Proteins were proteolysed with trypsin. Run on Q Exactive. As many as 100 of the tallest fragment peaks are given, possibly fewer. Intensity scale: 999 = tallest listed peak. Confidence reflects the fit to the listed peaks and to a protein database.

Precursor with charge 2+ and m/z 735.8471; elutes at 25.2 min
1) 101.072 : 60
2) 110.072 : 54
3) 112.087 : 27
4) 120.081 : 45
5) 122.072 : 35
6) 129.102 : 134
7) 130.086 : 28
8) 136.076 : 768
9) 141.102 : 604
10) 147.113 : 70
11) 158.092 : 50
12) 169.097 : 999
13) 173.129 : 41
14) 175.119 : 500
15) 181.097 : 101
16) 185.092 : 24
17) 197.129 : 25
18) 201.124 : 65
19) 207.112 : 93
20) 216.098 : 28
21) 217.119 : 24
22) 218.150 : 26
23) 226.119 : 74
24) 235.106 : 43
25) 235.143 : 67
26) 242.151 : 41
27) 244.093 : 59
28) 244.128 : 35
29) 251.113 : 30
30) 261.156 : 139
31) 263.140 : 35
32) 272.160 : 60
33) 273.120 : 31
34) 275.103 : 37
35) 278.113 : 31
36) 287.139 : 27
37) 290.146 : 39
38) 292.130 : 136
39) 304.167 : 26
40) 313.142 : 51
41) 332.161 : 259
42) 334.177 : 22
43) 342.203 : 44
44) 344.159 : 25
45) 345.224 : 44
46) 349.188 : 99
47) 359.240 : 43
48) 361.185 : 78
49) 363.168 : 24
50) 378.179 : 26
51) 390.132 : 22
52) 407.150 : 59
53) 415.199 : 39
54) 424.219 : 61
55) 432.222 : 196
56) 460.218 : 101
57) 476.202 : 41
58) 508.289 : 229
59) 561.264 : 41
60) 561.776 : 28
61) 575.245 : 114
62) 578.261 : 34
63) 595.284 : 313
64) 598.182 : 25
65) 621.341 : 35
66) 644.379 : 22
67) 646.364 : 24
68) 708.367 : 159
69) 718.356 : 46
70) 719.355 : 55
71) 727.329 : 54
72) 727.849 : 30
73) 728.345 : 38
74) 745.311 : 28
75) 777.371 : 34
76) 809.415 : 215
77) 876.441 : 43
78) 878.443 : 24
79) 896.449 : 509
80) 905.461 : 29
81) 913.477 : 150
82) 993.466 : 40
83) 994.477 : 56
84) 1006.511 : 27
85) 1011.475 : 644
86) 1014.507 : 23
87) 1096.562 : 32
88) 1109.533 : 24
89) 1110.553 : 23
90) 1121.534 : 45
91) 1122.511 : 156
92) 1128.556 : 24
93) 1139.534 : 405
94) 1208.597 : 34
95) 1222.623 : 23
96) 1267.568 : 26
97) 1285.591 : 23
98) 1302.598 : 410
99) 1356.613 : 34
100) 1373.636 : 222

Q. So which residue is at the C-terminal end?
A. Arginine, written R.

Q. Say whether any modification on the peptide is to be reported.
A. No.

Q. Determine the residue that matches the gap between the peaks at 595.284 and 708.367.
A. For a gap of 113.083, the match is leucine or isoleucine (L/I), with residue mass 113.084.

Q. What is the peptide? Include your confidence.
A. PAYQDSTIYAADR
Confidence: high

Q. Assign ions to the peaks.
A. imm. Q (101.072); imm. R-NH3 (112.087); imm. Y (136.076); a2 (141.102); y1-NH3 (158.092); b2 (169.097); y1 (175.119); internal-AY-CO (207.112); internal-QD-CO (216.098); internal-AY (235.106); internal-QD (244.093); y2-NH3 (273.120); y2 (290.146); internal-YQ (292.130); a3 (304.167); b3 (332.161); y3-NH3 (344.159); y3 (361.185); internal-AYQ (363.168); y4-NH3 (415.199); y4 (432.222); b4 (460.218); y10-H2O^2 (561.264); b5 (575.245); y5-NH3 (578.261); y5 (595.284); y6 (708.367); precursor-NH3^2 (727.329); b7-H2O (745.311); y7 (809.415); y8-H2O (878.443); y8 (896.449); y9-H2O (993.466); y9 (1011.475); y10-H2O (1121.534); y10-NH3 (1122.511); y10 (1139.534); y11 (1302.598); y12-NH3 (1356.613); y12 (1373.636)

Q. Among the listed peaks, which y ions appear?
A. y1, y2, y3, y4, y5, y6, y7, y8, y9, y10, y11 and y12.

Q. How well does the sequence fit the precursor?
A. Referenced to the computed m/z of 735.8466, the error is +0.7 ppm.

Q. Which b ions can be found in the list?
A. b2, b3, b4 and b5.